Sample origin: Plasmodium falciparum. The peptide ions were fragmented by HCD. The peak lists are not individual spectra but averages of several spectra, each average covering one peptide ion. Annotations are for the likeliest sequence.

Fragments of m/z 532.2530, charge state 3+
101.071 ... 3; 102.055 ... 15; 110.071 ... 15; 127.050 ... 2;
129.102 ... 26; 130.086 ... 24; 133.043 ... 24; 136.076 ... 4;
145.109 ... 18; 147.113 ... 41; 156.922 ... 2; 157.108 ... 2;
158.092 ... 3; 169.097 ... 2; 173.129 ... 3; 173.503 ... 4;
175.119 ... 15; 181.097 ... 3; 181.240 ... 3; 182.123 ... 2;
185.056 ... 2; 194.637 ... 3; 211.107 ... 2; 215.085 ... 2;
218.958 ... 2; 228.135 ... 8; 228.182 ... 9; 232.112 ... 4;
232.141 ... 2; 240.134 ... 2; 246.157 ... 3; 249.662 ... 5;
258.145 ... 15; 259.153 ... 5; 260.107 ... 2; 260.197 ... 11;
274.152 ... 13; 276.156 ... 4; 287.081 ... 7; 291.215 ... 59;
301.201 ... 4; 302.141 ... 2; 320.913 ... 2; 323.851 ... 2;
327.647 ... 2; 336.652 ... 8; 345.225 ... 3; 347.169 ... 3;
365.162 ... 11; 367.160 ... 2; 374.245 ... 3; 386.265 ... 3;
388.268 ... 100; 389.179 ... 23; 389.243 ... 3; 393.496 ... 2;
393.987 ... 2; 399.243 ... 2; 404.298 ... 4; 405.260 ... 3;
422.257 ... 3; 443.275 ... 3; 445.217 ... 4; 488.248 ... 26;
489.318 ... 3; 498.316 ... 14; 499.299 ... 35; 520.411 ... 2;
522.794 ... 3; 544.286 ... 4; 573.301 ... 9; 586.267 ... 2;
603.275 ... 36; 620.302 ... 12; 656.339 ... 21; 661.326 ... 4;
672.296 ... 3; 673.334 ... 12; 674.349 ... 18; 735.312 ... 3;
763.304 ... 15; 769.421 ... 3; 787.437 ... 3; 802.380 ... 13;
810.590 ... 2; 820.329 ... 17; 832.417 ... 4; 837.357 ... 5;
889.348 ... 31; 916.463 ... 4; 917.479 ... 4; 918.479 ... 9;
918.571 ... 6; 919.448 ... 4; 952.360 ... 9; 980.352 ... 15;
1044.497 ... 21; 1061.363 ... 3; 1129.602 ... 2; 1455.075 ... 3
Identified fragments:
ion	m/z
imm. Q	101.071
imm. E	102.055
imm. C(cam)	133.043
intact tag	145.109
y2++	194.637
a1	246.157
b1	274.152
y1	291.215
y2	388.268
b2	389.179
b3	488.248
y3-H2O	498.316
y3-NH3	499.299
b4	603.275
a5	735.312
b5	763.304
b6	820.329
a7	952.360
b7	980.352
Plausible peptides:
1) (itraq4)-EDVDC(cam)GC(cam)VQPK(itraq4) (prob. 99%)
Theoretical neutral mass: 1593.7371 Da
Explained intensity: 46%
Cleavages seen: 9 of 10